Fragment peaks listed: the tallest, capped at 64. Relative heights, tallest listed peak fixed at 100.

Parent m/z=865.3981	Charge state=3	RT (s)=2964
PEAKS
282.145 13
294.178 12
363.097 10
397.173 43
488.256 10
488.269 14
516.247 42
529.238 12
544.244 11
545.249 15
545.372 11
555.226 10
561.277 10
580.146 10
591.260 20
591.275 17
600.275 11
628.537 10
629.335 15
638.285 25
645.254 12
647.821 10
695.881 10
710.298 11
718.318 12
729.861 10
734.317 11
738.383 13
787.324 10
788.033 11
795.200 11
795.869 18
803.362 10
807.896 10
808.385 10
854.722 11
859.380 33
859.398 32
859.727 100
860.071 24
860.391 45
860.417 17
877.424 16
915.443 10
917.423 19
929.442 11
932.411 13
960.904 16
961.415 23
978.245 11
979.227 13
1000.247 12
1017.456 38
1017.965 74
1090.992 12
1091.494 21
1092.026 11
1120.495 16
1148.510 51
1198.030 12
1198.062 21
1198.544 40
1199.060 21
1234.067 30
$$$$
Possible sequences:
1) QAVDFLSNEGHIYSTVDDDH(+57.02)FK (0.75)
2) QAVDFLSNEGHIYSTVDD(+57.02)DHFK (0.05)
3) QAVDFLSNEGHIYSTVDDD(+57.02)HFK (0.05)
Protein match: Replication protein A 32 kDa subunit (RPA2, P15927)
Position in protein: 244-265
Species: Homo sapiens
Ion assignments (top candidate):
- 282.145: b(3)-NH3+
- 294.178: y(2)+
- 397.173: b(4)-NH3+
- 488.256: y(3)+
- 544.244: b(5)-NH3+
- 561.277: b(5)+
- 591.260: b(11)-NH3++
- 718.318: y(5)+
- 795.869: y(13)++
- 859.398: parent-H2O+++
- 859.727: parent-NH3+++
- 860.391: y(14)++
- 917.423: y(15)++
- 932.411: y(7)+
- 960.904: y(16)++
- 1017.456: y(17)++
- 1017.965: y(17)++ isotope
- 1090.992: y(18)++
- 1091.494: y(18)++ isotope
- 1120.495: y(9)+
- 1148.510: y(19)++
- 1198.030: y(20)++
- 1198.544: b(11)+

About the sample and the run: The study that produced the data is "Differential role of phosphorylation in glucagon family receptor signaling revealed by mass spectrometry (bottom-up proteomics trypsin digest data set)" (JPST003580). The material is from Homo sapiens. Sample details: strain: FreeStyle 293-F; material: cells; treatment: vehicle (DMSO); time: 10 min. Enzyme: trypsin.